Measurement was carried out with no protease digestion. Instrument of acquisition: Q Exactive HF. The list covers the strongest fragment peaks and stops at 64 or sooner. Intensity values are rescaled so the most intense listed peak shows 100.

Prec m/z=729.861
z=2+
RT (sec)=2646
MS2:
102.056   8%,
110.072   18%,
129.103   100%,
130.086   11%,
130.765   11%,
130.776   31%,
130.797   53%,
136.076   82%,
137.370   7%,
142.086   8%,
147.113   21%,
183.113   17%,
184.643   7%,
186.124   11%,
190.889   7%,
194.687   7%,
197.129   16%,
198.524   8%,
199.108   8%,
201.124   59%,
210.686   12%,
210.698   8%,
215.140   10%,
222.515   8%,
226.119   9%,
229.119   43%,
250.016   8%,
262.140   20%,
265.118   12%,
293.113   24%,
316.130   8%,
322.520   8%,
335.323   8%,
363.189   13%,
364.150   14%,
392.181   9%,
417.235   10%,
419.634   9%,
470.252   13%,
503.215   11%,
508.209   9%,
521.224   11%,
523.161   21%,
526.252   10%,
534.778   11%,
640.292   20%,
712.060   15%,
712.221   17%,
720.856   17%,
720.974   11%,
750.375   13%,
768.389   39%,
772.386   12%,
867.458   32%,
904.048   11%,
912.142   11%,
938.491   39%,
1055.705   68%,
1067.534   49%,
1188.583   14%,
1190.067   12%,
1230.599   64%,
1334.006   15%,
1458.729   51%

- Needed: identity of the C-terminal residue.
  The residue is lysine (K).

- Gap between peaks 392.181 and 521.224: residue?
  The separation is 129.043, consistent with glutamate (E) at residue mass 129.043.

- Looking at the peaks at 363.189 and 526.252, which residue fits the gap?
  Observed 163.063, residue mass 163.063, matched to tyrosine (Y).

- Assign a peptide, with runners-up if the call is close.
  - EVYEAVKNYTDK | 0.99

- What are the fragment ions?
  147.11: y1
262.14: y2
363.19: y3
526.25: y4
640.29: y5
768.39: y6
867.46: y7
938.49: y8
1067.53: y9
1230.60: y10
229.12: b2
392.18: b3
521.22: b4
129.10: y1-H2O
130.09: y1-NH3
750.38: y6-H2O
503.22: b4-H2O
102.06: a1
201.12: a2
720.86: precursor-H2O²⁺
265.12: int YT
293.11: int YE
364.15: int YEA
136.08: imm(Y)